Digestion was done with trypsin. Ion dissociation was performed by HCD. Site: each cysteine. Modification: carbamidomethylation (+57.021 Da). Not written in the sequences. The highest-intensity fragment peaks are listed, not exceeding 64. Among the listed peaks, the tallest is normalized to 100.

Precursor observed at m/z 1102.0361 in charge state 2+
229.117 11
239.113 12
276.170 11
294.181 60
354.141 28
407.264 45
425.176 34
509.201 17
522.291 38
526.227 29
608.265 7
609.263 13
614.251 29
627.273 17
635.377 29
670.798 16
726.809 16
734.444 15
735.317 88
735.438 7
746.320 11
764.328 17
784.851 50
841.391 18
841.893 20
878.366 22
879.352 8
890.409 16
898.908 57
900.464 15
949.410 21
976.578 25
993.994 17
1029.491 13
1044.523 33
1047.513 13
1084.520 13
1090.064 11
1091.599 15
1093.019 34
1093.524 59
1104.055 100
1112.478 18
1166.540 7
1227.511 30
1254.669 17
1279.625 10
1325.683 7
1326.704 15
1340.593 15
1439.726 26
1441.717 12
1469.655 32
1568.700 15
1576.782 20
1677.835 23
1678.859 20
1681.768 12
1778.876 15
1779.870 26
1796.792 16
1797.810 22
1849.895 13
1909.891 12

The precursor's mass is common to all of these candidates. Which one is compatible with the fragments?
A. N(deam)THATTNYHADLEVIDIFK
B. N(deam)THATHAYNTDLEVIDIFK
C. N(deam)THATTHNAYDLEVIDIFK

Final answer: C, N(deam)THATTHNAYDLEVIDIFK.

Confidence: very strong, 99%
Matched peaks: 735.317 (b13²⁺), 294.181 (y2), 1093.524 (prec-NH3²⁺), 898.908 (b16²⁺), 784.851 (b14²⁺), 407.264 (y3), 522.291 (y4), 1093.019 (prec-H2O²⁺), 425.176 (b4), 1044.523 (y18²⁺), 1469.655 (b13), 1227.511 (b11), 614.251 (b11²⁺), 635.377 (y5), 526.227 (b5), 354.141 (b3), 1779.870 (y15 M+1), 1439.726 (y12), 976.578 (y8), 1677.835 (y14), 1797.810 (b16 M+1), 878.366 (b8), 949.410 (b9), 1576.782 (y13), 841.893 (b15²⁺ M+1), 1112.478 (b10), 841.391 (b15²⁺), 764.328 (b7), 993.994 (y17²⁺), 627.273 (b6), 509.201 (b5-NH3), 1254.669 (y10), 1796.792 (b16), 670.798 (b12²⁺), 726.809 (b13-NH3²⁺), 890.409 (b16-NH3²⁺), 1778.876 (y15), 1091.599 (y9), 1340.593 (b12), 1568.700 (b14), 734.444 (y6), 609.263 (b6-H2O), 1909.891 (b17), 239.113 (int TH), 1681.768 (b15), 229.117 (int DL), 276.170 (y2-H2O), 746.320 (b7-H2O), 1325.683 (y11)